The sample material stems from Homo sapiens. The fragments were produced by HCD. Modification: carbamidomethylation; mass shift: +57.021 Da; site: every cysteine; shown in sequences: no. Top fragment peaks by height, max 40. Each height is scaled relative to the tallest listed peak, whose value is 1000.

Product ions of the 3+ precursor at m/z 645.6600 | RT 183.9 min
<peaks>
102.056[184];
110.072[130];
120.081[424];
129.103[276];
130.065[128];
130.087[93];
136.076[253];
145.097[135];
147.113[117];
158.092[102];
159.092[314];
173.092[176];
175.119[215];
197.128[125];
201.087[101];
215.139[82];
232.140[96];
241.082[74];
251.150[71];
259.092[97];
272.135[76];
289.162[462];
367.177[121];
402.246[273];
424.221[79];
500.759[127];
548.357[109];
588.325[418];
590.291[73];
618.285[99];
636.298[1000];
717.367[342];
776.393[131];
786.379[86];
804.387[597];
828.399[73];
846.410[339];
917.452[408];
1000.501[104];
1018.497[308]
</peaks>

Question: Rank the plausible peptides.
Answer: PPTAGPDPALTAEEWLGGR, 99%

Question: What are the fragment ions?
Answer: 102.056 is imm. E; 145.097 is internal-TA-CO; 158.092 is y1-NH3+; 159.092 is imm. W; 173.092 is internal-TA; 175.119 is y1+; 197.128 is internal-LT-H2O; 201.087 is internal-AE; 215.139 is internal-LT; 232.140 is y2+; 241.082 is internal-EE-H2O; 259.092 is internal-EE; 272.135 is y3-NH3+; 289.162 is y3+; 402.246 is y4+; 424.221 is b5+; 588.325 is y5+; 618.285 is b7-H2O+; 636.298 is b7+; 717.367 is y6+; 776.393 is a9+; 786.379 is b9-H2O+; 804.387 is b9+; 828.399 is y7-H2O+; 846.410 is y7+; 917.452 is y8+; 1000.501 is b11-H2O+; 1018.497 is y9+

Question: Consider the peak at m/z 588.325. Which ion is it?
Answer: m/z 588.325 is labelled y5+, which refers to the last 5 residues (WLGGR), charge 1+.